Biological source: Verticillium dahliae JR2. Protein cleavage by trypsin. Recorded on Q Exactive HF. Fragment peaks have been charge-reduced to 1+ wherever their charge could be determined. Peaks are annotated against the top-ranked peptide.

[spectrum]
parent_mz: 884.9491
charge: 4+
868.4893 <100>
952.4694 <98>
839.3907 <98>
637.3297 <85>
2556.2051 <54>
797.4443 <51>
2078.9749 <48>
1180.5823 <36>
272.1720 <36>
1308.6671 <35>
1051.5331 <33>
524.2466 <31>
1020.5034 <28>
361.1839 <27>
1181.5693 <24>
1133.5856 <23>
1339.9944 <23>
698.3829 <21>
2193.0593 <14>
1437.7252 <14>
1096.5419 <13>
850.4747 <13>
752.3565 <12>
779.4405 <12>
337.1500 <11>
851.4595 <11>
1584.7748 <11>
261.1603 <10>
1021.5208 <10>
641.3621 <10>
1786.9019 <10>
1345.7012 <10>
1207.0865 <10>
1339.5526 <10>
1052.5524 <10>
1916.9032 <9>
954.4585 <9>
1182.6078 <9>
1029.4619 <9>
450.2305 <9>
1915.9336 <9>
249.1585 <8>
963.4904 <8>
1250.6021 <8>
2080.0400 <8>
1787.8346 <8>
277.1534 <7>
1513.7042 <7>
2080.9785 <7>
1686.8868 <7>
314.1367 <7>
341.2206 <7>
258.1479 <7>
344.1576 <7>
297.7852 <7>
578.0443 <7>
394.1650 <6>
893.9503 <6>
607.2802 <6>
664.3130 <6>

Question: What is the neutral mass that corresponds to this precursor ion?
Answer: Multiplying (m/z − 1.00728) by 4 gives a neutral mass of 3535.767 Da.

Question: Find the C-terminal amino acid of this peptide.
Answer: R = arginine.

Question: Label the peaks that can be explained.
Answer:
249.16	internal-YL-CO
258.15	b2
277.15	internal-YL
341.22	internal-ALGV
344.16	y3-NH3
361.18	y3
524.25	y4
637.33	y5
641.36	b6
698.38	b7
752.36	y6
779.44	b8-H2O
797.44	b8
839.39	y7
850.47	b9-H2O
851.46	b9-NH3
868.49	b9
893.95	y15++
952.47	y8
1051.53	y9
1096.54	y18++
1180.58	y10
1308.67	y11
1345.70	b14
1437.73	y12
1584.77	y13
1786.90	y15
1915.93	y16
2078.97	y17
2556.21	y22

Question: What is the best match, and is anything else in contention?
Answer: EKAQALGVAIGSGYLYETTFEKEVISDLYGER
Chance of being right: 99%